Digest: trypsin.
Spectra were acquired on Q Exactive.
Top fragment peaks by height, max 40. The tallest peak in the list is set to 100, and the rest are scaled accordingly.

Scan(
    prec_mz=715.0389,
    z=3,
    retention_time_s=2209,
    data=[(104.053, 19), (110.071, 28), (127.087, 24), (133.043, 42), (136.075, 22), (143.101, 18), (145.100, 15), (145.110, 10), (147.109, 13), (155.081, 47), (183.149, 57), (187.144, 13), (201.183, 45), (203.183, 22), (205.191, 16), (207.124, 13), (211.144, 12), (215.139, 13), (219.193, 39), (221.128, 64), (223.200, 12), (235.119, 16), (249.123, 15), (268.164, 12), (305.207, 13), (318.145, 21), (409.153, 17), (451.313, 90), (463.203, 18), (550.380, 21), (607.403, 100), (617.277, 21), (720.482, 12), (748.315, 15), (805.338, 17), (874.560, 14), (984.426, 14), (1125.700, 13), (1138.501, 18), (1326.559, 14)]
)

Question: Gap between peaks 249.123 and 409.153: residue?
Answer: That is a gap of 160.030, so it matches cysteine (C) with carbamidomethylation (residue mass 160.031).

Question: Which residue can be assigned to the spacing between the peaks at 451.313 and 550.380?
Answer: Subtraction gives 99.067, which matches the residue mass of valine (V) (99.068).

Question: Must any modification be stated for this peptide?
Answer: Modified: yes (carbamidomethylation on C3 and an iTRAQ 8-plex tag on K19).

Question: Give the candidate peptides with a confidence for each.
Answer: TFC(cam)IPHGGGGPGMGPIGVK(itraq8)
Estimated confidence: confident
Next best: none

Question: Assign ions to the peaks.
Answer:
imm(M) 104.053
imm(H) 110.071
internal GP-CO 127.087
imm(C(cam)) 133.043
internal GP 155.081
internal IP-CO 183.149
internal PH-CO 207.124
internal IP 211.144
a2+ 221.128
internal PH 235.119
b2+ 249.123
internal GPI 268.164
tag ion 305.207
b3+ 409.153
y1+ 451.313
internal PHGGGG 463.203
y2+ 550.380
y3+ 607.403
y4+ 720.482
y6+ 874.560
b10+ 984.426
b12+ 1138.501
b14+ 1326.559

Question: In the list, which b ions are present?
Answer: b2, b3, b10, b12 and b14.

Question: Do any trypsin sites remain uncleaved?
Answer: No.

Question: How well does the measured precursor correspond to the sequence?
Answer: Error in ppm: -3.4 (calculated m/z 715.0413).